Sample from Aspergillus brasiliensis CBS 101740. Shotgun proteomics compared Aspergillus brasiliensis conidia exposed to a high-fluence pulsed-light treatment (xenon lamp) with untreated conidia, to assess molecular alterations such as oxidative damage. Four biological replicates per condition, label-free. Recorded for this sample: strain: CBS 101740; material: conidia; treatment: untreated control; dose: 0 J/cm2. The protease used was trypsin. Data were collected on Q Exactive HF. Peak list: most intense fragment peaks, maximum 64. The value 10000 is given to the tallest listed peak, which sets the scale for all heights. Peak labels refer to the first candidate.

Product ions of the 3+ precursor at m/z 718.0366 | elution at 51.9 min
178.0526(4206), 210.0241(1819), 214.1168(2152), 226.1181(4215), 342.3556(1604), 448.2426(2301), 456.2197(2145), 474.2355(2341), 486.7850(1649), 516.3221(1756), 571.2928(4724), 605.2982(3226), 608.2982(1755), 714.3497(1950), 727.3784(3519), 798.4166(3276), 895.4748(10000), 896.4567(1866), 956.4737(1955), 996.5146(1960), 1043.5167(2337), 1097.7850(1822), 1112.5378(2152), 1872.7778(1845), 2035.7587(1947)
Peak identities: y7 = 571.2928, y9 = 727.3784, y10 = 798.4166, y11 = 895.4748, y11++ = 448.2426, y12 = 996.5146, b10 = 1043.5167, b9-H2O = 896.4567, internal GVG = 214.1168, internal PAG = 226.1181
Candidate: VVAENNLSSELTPAGVGGGGAPR
Estimated confidence: high
Could also be: n/a
Mods: none; Precursor error: -1.9 ppm; Bonds covered: 6 of 22; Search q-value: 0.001; From protein: Protein phosphatase PP2A regulatory subunit B (ASPBRDRAFT_574647, A0A1L9UJE8); Location: 127-149; Protein's organism: Aspergillus brasiliensis; Measured neutral mass: 2151.088 Da; Order not shown by the fragments: V1-E10, G15-V16, G17-R23